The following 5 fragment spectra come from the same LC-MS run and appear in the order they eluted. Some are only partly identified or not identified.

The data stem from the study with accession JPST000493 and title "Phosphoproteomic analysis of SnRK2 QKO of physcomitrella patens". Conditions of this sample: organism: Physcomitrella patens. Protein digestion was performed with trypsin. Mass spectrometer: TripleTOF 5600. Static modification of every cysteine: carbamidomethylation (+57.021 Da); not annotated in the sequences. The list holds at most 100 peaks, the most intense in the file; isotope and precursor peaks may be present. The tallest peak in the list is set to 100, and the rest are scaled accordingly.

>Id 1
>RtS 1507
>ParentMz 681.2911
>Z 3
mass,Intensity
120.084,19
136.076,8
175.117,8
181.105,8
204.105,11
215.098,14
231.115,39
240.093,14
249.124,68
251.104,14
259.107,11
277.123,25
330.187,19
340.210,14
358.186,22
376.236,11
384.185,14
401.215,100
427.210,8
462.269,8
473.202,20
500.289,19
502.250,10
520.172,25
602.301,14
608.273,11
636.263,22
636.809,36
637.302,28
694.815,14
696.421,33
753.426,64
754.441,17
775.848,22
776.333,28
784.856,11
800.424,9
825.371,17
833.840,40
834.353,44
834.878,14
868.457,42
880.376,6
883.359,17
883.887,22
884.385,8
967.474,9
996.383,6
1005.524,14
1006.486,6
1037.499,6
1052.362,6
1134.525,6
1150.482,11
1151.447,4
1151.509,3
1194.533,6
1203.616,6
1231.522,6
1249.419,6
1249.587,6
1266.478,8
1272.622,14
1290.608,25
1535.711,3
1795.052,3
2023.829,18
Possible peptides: {"EFVDYSS[Phospho]EHDGPVVPER": 0.90, "EFVDYS[Phospho]SEHDGPVVPER": 0.10}
The site of the modification is ambiguous.
Mass error: +2.4 ppm
Share of listed intensity explained: 49%
Bonds covered: 9 of 16
Marked peaks, assuming the first:
175.117,y(1)
401.215,y(3)
500.289,y(4)
753.426,y(7)
868.457,y(8)
1005.524,y(9)
776.333,y(13)++
833.840,y(14)++
883.359,y(15)++
277.123,b(2)
384.185,y(3)-NH3
602.301,y(11)-H3PO4++
1290.608,y(12)-H3PO4
784.856,y(14)-H3PO4++
259.107,b(2)-H2O
473.202,b(4)-H2O
636.263,b(5)-H2O
249.124,a(2)
251.104,int. YS
120.084,Imm-F
136.076,Imm-Y

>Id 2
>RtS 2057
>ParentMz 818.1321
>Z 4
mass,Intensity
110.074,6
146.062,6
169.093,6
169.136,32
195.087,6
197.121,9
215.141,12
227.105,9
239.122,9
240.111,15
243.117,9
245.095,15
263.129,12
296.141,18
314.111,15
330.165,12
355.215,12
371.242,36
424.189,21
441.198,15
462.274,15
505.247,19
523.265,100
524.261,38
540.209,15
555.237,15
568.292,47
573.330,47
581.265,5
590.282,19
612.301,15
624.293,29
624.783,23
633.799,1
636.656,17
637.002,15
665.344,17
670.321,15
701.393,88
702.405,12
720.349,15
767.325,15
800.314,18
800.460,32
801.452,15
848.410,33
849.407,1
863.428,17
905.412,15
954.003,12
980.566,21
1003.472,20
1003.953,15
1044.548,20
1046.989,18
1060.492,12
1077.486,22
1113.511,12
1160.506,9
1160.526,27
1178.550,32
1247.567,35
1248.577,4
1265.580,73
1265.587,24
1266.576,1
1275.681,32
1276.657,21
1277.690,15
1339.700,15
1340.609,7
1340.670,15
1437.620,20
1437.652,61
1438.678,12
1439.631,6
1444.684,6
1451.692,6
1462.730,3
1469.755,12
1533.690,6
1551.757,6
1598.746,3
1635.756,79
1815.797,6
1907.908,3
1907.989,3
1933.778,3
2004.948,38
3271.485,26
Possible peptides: {"HTGQVPVEDNTSPVIEEPES[Phospho]PM[Oxidation]VQTTPVR": 0.98}
Mass error: +1.0 ppm
Share of listed intensity explained: 49%
Bonds covered: 15 of 28
Marked peaks:
371.242,y(3)
573.330,y(5)
701.393,y(6)
800.460,y(7)
1044.548,y(9)
1340.609,y(11)
1437.652,y(12)
1907.908,y(16)
2004.948,y(17)
296.141,b(3)
424.189,b(4)
523.265,b(5)
848.410,b(8)
1077.486,b(10)
1178.550,b(11)
1265.580,b(12)
954.003,y(17)-H3PO4++
1438.678,y(26)-H3PO4++
505.247,b(5)-H2O
1060.492,b(10)-NH3
1160.526,b(11)-H2O
581.265,b(11)-NH3++
1247.567,b(12)-H2O
624.293,b(12)-H2O++
624.783,b(12)-NH3++
1444.684,b(14)-NH3
227.105,int. EP
245.095,int. PM[Oxidation]
441.198,int. PVED
110.074,Imm-H
849.407,b(8) isotope
1248.577,b(12)-H2O isotope
1266.576,b(12) isotope

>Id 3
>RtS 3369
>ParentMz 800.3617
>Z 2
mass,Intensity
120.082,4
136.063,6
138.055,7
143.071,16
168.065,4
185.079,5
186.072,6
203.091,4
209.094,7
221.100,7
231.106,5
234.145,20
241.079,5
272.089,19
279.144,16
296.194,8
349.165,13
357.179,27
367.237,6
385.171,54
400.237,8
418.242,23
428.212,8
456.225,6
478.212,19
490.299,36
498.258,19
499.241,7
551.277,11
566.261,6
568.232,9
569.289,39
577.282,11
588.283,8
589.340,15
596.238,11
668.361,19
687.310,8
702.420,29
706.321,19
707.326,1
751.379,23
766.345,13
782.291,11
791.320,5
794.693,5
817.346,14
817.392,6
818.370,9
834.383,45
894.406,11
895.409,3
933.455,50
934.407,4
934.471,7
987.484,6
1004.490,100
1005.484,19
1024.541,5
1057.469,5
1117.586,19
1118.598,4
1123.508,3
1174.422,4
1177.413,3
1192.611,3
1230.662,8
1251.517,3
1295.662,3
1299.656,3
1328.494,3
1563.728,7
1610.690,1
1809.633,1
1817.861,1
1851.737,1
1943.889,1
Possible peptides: {"S[Phospho]DSLLAVQEVEDSK": 0.75, "SDS[Phospho]LLAVQEVEDSK": 0.25}
The site of the modification is ambiguous.
Marked peaks, assuming the first:
234.145,y(2)
478.212,y(4)
577.282,y(5)
706.321,y(6)
834.383,y(7)
933.455,y(8)
1004.490,y(9)
1117.586,y(10)
1230.662,y(11)
596.238,b(5)
766.345,b(7)
894.406,b(8)
817.346,y(7)-NH3
987.484,y(9)-NH3
1299.656,y(12)-H2O
272.089,b(3)-H3PO4
385.171,b(4)-H3PO4
498.258,b(5)-H3PO4
569.289,b(6)-H3PO4
668.361,b(7)-H3PO4
1024.541,b(10)-H3PO4
751.379,precursor-H3PO4++
357.179,int. VQE
428.212,int. AVQE
707.326,y(6) isotope
895.409,b(8) isotope
1118.598,y(10) isotope

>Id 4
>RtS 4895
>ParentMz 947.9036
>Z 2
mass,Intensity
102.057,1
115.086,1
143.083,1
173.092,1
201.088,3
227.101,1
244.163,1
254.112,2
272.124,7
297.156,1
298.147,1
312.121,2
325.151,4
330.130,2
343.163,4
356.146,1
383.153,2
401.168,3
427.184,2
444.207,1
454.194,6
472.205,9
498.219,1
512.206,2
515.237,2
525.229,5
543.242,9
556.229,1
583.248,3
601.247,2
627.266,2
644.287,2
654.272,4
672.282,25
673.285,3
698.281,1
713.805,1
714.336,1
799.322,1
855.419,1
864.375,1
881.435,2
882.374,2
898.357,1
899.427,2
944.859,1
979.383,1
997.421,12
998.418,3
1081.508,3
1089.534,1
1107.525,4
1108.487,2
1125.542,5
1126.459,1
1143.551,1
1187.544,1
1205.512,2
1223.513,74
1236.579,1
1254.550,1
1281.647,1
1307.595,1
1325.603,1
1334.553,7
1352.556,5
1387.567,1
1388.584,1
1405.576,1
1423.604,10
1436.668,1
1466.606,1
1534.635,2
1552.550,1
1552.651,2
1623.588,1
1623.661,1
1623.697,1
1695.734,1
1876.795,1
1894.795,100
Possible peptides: {"EAAAEAEPEPTTDATS[Phospho]PK": 0.85, "EAAAEAEPEPTTDAT[Phospho]SPK": 0.15}
The site of the modification is ambiguous.
Mass error: +2.4 ppm
Share of listed intensity explained: 89%
Bonds covered: 13 of 17
Marked peaks, assuming the first:
244.163,y(2)
512.206,y(4)
583.248,y(5)
698.281,y(6)
799.322,y(7)
997.421,y(9)
1126.459,y(10)
1223.513,y(11)
1352.556,y(12)
1423.604,y(13)
1552.651,y(14)
1623.661,y(15)
201.088,b(2)
272.124,b(3)
343.163,b(4)
472.205,b(5)
543.242,b(6)
672.282,b(7)
882.374,y(8)-H2O
1125.542,y(11)-H3PO4
1205.512,y(11)-H2O
1334.553,y(12)-H2O
1325.603,y(13)-H3PO4
1405.576,y(13)-H2O
1534.635,y(14)-H2O
254.112,b(3)-H2O
325.151,b(4)-H2O
454.194,b(5)-H2O
525.229,b(6)-H2O
654.272,b(7)-H2O
1466.606,b(15)-H2O
173.092,a(2)
444.207,a(5)
644.287,a(7)
1894.795,precursor
115.086,int. AA-CO
143.083,int. AA
227.101,int. EP
312.121,int. EAE-H2O
330.130,int. EAE
356.146,int. EPE
401.168,int. AEAE
427.184,int. EAEP
673.285,b(7) isotope
998.418,y(9) isotope

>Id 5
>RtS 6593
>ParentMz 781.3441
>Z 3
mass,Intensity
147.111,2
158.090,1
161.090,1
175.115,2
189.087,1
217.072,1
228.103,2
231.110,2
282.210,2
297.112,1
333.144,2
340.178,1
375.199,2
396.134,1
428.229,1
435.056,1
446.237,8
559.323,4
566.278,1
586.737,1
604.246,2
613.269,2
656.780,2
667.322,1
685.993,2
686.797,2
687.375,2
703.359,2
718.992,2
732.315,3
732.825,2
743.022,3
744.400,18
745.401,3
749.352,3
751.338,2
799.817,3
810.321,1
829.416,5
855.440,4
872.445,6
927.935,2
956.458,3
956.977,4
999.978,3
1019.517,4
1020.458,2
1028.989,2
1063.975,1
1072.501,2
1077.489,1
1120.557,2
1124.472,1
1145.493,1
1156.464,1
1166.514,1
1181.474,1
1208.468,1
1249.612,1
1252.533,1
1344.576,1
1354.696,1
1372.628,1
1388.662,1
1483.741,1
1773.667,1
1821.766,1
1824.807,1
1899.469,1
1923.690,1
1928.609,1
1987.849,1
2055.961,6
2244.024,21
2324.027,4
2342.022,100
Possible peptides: {"TSGSGS[Phospho]QHDRETFQGQIAAER": 0.99}
Mass error: +0.9 ppm
Share of listed intensity explained: 68%
Bonds covered: 13 of 20
Marked peaks:
375.199,y(3)
446.237,y(4)
559.323,y(5)
687.375,y(6)
744.400,y(7)
872.445,y(8)
1019.517,y(9)
1120.557,y(10)
1249.612,y(11)
703.359,y(12)++
829.416,y(14)++
1077.489,y(19)++
189.087,b(2)
333.144,b(4)
799.817,b(14)++
158.090,y(1)-NH3
428.229,y(4)-H2O
855.440,y(8)-NH3
927.935,y(16)-H3PO4++
956.458,y(17)-H3PO4++
999.978,y(18)-H3PO4++
2055.961,y(19)-H3PO4
1124.472,b(11)-H3PO4
613.269,b(12)-H3PO4++
686.797,b(13)-H3PO4++
161.090,a(2)
2342.022,precursor
745.401,y(7) isotope